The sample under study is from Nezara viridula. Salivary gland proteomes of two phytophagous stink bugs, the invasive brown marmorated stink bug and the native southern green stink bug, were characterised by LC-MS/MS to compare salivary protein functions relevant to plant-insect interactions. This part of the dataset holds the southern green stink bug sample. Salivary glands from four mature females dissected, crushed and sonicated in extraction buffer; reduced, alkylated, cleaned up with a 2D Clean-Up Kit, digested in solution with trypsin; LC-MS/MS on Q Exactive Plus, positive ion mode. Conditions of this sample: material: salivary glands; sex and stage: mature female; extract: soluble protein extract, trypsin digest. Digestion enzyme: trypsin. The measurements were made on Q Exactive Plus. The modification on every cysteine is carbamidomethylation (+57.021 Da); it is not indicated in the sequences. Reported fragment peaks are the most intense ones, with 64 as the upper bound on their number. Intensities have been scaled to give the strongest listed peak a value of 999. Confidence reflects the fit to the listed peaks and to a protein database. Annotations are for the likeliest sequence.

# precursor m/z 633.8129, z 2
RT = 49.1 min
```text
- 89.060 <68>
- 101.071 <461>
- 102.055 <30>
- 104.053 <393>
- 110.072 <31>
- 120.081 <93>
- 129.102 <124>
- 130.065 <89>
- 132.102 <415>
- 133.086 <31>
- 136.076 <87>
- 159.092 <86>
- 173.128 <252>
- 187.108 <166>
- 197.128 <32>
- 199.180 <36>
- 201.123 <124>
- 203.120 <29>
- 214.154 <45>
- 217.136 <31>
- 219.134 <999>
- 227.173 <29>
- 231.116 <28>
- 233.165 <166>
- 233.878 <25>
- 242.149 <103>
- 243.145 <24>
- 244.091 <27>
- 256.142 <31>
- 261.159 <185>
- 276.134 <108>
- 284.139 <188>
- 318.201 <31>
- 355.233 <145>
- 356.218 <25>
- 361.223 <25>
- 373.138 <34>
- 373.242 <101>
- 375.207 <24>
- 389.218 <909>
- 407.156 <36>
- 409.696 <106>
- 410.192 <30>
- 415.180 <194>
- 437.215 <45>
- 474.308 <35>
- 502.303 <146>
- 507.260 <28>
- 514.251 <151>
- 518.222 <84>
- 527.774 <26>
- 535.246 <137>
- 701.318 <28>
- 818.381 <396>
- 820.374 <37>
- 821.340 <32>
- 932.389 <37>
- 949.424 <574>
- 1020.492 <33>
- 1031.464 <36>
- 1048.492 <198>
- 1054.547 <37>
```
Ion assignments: y1 132.10; y2 219.13; y3 318.20; b2 243.15; b4 535.25; b6 818.38; b6++ 409.70; b7 949.42; b8 1048.49; y2-H2O 201.12; b4-NH3 518.22; b7-NH3 932.39; b8-NH3 1031.46; a4 507.26; a8 1020.49; internal-VS 187.11; internal-MV-CO 203.12; internal-MV 231.12; internal-NE 244.09; internal-PW-CO 256.14; internal-PW 284.14; internal-NEY 407.16; internal-PWM 415.18; internal-PWMV 514.25; Imm-E 102.06; Imm-M 104.05; Imm-Y 136.08; Imm-W 159.09
Best match: KNEYPWMVSL [very strong]
Modified residues: none | Chemical formula: C59H87N13O16S | Monoisotopic mass: 1265.6114 Da | Error: -0.2 ppm | Intensity explained: 57% | Order not fixed by the main ion series: K1-N2, E3-Y4, P5-W6